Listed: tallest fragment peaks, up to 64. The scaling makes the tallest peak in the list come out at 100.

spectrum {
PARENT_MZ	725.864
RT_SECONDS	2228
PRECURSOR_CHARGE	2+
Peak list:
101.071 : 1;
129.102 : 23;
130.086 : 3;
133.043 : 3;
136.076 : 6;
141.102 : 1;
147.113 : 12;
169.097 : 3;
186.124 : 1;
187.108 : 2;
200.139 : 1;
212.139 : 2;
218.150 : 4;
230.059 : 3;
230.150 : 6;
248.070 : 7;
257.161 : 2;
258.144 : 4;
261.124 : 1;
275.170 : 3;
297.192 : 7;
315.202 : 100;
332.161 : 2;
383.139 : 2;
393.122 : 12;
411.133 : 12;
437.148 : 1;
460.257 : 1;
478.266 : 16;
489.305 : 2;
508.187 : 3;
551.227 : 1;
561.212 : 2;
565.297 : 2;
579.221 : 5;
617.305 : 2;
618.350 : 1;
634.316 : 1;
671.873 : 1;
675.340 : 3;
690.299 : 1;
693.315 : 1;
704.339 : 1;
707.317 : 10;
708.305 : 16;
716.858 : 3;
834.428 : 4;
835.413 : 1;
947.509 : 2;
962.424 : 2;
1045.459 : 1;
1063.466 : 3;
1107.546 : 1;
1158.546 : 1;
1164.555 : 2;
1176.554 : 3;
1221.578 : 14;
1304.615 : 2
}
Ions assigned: 147.113 (y1+ +K); 275.170 (y2+ +Q); 489.305 (y4+ +TI); 618.350 (y5+ +E); 834.428 (y7+ +SE); 947.509 (y8+ +L); 1107.546 (y9+ +C[+57.0215]); 1164.555 (y10+ +G); 1221.578 (y11+ +G); 675.340 (y12++ +K); 230.150 (b2+ +TK); 617.305 (b6+); 704.339 (b7+ +S); 962.424 (b9+ +EE); 1063.466 (b10+ +T); 1176.554 (b11+ +I); 1304.615 (b12+ +Q); 129.102 (y1-H2O+); 130.086 (y1-NH3+); 257.161 (y2-H2O+); 258.144 (y2-NH3+); 212.139 (b2-H2O+); 1045.459 (b10-H2O+); 1158.546 (b11-H2O+); 716.858 (prec-H2O++); 101.071 (immonium Q); 133.043 (immonium C(cam))
Putative peptide: TKGGC[+57.0215]LSEETIQK, probability 99%
Mods: carbamidomethylation on C5
Theoretical neutral mass: 1449.7133 Da
Observed mass: 1449.713 Da

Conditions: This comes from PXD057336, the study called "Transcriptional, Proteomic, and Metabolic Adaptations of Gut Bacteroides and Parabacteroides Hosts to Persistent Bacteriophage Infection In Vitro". Proteins were cut into peptides with trypsin. Peptides were fragmented with HCD and the spectra were recorded on Orbitrap Exploris 480.